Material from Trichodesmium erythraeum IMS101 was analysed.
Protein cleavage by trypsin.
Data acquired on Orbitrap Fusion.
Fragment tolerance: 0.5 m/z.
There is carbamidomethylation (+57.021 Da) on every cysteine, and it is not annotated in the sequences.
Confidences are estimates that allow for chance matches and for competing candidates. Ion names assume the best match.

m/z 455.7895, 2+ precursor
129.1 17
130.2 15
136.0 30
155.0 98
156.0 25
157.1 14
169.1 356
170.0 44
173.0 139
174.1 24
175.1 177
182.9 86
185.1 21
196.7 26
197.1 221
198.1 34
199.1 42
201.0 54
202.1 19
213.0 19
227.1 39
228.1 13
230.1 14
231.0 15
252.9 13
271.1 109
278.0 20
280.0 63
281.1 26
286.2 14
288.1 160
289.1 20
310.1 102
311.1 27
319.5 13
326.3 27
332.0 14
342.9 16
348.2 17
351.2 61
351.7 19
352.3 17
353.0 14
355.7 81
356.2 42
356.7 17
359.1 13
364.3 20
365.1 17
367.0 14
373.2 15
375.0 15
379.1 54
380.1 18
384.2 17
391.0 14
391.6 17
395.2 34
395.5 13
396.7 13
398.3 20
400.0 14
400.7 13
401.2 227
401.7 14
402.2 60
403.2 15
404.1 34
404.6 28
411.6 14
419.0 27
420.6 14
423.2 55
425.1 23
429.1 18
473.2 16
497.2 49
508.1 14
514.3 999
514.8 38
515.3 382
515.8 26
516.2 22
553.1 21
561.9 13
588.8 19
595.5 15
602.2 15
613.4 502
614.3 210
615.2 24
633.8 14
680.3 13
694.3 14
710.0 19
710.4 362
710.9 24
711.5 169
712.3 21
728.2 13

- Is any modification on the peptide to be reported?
  No, nothing to report.

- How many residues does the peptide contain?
  Residue count: 8.

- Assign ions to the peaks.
  y1 +R (175.1), y2 +L (288.1), y3 +I (401.2), y4 +L (514.3), y5 +V (613.4), y6 +P (710.4), y6++ (355.7), b2 +EA (201.0), y2-NH3 (271.1), b2-H2O (182.9), b3-H2O (280.0), b4-H2O (379.1), a2 (173.0), b4-H2O iso1 (380.1), y5 iso1 (614.3)

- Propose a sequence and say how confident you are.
  * EAPVLILR (confidence 99%)

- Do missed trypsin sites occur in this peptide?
  None.

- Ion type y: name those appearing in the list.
  y1, y2, y3, y4, y5 and y6.